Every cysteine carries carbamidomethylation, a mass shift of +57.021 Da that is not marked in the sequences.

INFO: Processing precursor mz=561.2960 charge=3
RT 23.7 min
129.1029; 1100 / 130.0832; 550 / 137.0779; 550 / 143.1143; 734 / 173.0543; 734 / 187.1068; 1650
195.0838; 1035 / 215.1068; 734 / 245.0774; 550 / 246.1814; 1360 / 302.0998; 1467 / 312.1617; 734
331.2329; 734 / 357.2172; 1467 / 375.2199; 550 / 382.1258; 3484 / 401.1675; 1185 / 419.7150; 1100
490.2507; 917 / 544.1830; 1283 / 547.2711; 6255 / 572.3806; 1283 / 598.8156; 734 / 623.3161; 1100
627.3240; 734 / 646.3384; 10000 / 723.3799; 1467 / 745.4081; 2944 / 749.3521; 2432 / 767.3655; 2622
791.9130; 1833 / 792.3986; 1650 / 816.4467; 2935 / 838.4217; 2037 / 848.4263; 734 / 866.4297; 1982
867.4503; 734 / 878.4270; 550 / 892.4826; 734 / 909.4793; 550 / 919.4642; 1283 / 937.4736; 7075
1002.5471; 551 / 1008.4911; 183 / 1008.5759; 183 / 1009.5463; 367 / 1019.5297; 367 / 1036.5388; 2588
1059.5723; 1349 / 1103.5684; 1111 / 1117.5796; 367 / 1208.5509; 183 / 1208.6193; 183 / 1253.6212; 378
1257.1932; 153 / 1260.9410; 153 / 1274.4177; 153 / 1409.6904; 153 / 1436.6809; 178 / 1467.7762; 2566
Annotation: y2 +VK = 246.1814, y3 +E = 375.2199, y4 +D = 490.2507, y5 +G = 547.2711, y6 +V = 646.3384, y7 +V = 745.4081, y8 +A = 816.4467, y10 +SV = 1002.5471, y11 +G = 1059.5723, y12(2+) +H = 598.8156, y13(2+) +G = 627.3240, y15 +TL = 1467.7762, y16(2+) +D = 791.9130, b6 = 623.3161, b6(2+) = 312.1617, b8 +GS = 767.3655, b9 +V = 866.4297, b10 +A = 937.4736, b11 +V = 1036.5388, b15 = 1436.6809, y1-H2O = 129.1029, y3-H2O = 357.2172, b8-H2O = 749.3521, b9-H2O = 848.4263, b10-H2O = 919.4642, a2 = 187.1068, a10 = 909.4793, GD internal = 173.0543, DE internal = 245.0774, GDE internal = 302.0998, VGDE internal = 401.1675
Possible sequences:
* VDTLGHGSVAVVGDEVK | 0.99
Mods: none; Chemical formula: C72H120N20O26; Theoretical neutral mass: 1680.8683 Da; Explained intensity: 73%; Backbone bonds with an ion: 14 of 16; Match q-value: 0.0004; From protein: Translocase of chloroplast 159, chloroplastic-like (LOC101501712, A0A1S2YFW9); Residues: 194-210; Precursor neutral mass: 1680.866 Da

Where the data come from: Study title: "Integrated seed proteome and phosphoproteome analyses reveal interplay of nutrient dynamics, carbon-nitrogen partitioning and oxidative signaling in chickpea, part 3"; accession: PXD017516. The biological source of the sample is Cicer arietinum. The digest was prepared with trypsin. Data acquired on TripleTOF 6600.